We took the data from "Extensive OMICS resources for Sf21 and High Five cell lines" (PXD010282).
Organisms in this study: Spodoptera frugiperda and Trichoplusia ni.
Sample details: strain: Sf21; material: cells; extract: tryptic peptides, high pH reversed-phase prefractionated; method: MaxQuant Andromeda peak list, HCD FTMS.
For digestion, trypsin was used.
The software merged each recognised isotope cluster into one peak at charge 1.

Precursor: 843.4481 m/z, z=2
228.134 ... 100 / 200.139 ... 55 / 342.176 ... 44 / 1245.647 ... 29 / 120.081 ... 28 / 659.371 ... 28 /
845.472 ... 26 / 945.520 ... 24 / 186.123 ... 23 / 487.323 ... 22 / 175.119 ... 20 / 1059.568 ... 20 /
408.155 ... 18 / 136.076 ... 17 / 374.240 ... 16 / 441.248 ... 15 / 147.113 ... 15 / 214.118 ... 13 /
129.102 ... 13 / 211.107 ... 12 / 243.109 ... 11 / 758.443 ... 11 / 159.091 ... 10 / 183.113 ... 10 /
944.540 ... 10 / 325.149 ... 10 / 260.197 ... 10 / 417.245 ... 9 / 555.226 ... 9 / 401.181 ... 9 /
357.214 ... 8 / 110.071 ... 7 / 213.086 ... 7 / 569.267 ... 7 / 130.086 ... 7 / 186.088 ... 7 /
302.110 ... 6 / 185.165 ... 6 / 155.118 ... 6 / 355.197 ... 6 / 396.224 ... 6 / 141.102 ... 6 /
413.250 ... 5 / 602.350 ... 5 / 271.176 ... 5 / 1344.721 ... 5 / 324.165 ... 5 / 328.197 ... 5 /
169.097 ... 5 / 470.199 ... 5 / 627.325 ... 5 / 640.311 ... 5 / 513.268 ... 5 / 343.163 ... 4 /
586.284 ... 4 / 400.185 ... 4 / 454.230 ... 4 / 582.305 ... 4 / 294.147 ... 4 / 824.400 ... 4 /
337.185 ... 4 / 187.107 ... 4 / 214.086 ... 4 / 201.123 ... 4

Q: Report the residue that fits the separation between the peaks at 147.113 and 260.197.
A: The gap amounts to 113.084; the matching residue is leucine or isoleucine (L/I) at residue mass 113.084.

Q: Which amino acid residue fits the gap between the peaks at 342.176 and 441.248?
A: Subtraction gives 99.072, which matches the residue mass of valine (V) (99.068).

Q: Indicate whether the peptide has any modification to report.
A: No, there is none to report.

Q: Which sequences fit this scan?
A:
#1 NLNVWDVSVGDLNLK - 99%

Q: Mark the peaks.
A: {"y1-H2O": 129.102, "y1-NH3": 130.086, "y1": 147.113, "imm(W)": 159.091, "internal VS-H2O": 169.097, "internal NV-CO": 186.123, "internal VS": 187.107, "a2": 200.139, "b2-NH3": 211.107, "internal NV": 214.118, "b2": 228.134, "y2": 260.197, "b3-H2O": 324.165, "b3-NH3": 325.149, "b3": 342.176, "internal DLN": 343.163, "y3-NH3": 357.214, "y3": 374.240, "internal GDLN": 400.185, "internal VWD": 401.181, "a4": 413.250, "b4": 441.248, "y4": 487.323, "y5": 602.350, "b5": 627.325, "y6": 659.371, "y7": 758.443, "b7-NH3": 824.400, "y8": 845.472, "y9": 944.540, "y10": 1059.568, "y11": 1245.647, "y12": 1344.721}

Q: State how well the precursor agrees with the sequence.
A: Compared with the calculated m/z (843.4465), the error amounts to +1.9 ppm.

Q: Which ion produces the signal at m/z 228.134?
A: Ion b2 is the peak at m/z 228.134: the first 2 residues (NL), charge 1+.

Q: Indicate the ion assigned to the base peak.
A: Ion b2 is the peak at m/z 228.134: the first 2 residues (NL), charge 1+.